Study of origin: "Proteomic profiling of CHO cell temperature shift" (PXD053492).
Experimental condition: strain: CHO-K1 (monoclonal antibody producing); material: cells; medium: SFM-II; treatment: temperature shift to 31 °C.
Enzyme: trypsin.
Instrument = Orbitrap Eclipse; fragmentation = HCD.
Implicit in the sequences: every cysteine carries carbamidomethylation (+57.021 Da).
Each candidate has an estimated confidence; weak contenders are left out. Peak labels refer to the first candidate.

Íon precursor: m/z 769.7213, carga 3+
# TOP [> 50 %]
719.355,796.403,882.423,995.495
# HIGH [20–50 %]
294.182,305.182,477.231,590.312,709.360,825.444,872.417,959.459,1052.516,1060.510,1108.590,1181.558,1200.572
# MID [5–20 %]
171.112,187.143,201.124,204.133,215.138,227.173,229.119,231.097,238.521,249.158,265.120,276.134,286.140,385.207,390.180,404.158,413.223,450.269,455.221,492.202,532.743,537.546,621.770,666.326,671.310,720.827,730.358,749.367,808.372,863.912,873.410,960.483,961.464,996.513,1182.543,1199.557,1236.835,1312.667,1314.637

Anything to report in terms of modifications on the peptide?
The answer is no.

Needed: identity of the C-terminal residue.
That is lysine (K).

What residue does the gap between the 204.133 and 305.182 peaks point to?
A difference of 101.049 is observed; it matches threonine (T), residue mass 101.048.

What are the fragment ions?
882.423 y8 | 719.355 y7 | 995.495 b8 | 590.312 y6 | 477.231 y5 | 305.182 y3 | 1108.590 y10 | 1052.516 b9 | 1181.558 b10-H2O | 749.367 b6-H2O | 204.133 y2 | 201.124 int(LD-CO) | 1182.543 b10-NH3 | 1312.667 b11 | 666.326 b5 | 229.119 int(LD) | 390.180 b3 | 276.134 b2 | 286.140 int(LDG) | 1199.557 b10 | 215.138 int(LT) | 171.112 int(LG) | 187.143 int(LT-CO)

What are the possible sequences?
FQNYLTLDGFLLYELGDTGK
ID confidence: 0.99

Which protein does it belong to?
protein disulfide-isomerase (Tmx3, A0A9J7FHT2), residues 257 to 276 (other genes whose proteins hold it: 1).

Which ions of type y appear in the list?
y2, y3, y5, y6, y7, y8 and y10.

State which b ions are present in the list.
b2, b3, b5, b8, b9, b10 and b11.

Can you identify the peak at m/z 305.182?
For m/z 305.182, the assignment is y3: the last 3 residues (TGK), charge 1+.